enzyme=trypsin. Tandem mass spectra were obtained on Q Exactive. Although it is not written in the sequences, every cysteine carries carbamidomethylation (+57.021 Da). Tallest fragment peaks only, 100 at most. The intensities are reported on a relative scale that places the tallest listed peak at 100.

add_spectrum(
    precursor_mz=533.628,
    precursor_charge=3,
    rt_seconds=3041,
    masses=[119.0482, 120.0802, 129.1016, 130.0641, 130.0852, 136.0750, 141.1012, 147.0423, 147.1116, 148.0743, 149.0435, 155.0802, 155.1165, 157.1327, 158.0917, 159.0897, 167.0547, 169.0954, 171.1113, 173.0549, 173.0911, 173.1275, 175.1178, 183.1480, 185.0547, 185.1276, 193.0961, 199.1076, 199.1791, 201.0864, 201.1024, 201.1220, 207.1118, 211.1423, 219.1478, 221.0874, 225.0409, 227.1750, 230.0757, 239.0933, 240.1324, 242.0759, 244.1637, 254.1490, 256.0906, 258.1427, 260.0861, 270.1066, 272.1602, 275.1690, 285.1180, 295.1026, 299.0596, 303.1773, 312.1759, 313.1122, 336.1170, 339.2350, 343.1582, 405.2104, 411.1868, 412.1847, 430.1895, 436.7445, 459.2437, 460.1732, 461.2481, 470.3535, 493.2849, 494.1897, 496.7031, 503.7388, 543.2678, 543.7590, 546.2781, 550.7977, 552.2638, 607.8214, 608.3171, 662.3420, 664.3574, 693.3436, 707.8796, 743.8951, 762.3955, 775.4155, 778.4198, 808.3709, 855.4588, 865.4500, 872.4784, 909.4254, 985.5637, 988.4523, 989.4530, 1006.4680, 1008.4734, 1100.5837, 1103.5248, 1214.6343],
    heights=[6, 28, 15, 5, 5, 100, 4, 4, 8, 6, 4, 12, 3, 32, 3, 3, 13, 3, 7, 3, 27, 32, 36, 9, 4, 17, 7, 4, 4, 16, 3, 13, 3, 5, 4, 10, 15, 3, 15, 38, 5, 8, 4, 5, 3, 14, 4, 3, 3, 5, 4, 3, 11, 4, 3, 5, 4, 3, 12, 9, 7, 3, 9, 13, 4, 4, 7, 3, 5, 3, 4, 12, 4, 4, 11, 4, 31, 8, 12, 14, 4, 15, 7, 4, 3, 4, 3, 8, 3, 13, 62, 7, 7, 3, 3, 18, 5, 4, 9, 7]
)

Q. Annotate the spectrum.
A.
175.1178,y1 +R
405.2104,y3 +TE
662.3420,y5 +KE
775.4155,y6 +I
872.4784,y7 +P
436.7445,y7++
985.5637,y8 +L
493.2849,y8++
1100.5837,y9 +D
550.7977,y9++
1214.6343,y10 +N
607.8214,y10++
664.3574,y11++ +I
707.8796,y12++ +S
185.1276,b2 +IA
272.1602,b3 +S
158.0917,y1-NH3
855.4588,y7-NH3
254.1490,b3-H2O
157.1327,a2
244.1637,a3
339.2350,PIK internal
343.1582,IND internal
430.1895,SIND internal

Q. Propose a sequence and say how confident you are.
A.
1. IASINDLPIKETER: 99%
Further peaks fit a co-eluting peptide: YGDSAPPTDFSFHR (3+), giving y2 312.1759, b3 336.1170, y3 459.2437, y4 546.2781, y5 693.3436, y6 808.3709, y8 1006.4680, y9 1103.5248